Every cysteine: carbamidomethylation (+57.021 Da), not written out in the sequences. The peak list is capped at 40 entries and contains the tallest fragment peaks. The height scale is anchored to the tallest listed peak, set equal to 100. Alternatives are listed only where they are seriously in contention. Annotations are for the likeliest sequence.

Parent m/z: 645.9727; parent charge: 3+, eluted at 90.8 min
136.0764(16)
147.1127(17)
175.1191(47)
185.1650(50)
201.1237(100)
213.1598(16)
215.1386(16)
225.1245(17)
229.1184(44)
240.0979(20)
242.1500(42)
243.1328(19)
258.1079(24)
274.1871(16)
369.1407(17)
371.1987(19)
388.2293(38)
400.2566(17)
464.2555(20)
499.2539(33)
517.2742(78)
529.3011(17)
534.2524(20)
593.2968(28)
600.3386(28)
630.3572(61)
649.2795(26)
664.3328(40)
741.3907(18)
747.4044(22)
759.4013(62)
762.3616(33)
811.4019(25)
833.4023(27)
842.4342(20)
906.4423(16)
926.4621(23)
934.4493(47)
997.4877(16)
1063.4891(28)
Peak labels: y1 175.1191, y2 274.1871, y3 388.2293, y4 517.2742, y5 630.3572, y6 759.4013, y7 906.4423, b2 242.1500, b4 499.2539, y3-NH3 371.1987, y7-CH4SO 842.4342, b2-NH3 225.1245
Suggested sequence: IQQELEDSSM(ox)ELENVR, 99%
Modifications: oxidation on M10
Chemical formula: C78H130N22O33S
Intensity explained: 37%
Backbone bonds with an ion: 9 of 15
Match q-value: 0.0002
Protein match: Myosin-11 (nmy-1, Q20641)
Species: Caenorhabditis elegans
Order taken from the database: I1-Q2, Q3-E4, L5-S9

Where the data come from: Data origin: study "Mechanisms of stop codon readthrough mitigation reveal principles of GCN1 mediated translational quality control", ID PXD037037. Organisms in this study: Caenorhabditis elegans and Homo sapiens. The protease here was trypsin. Instrument and fragmentation method: Q Exactive HF, HCD.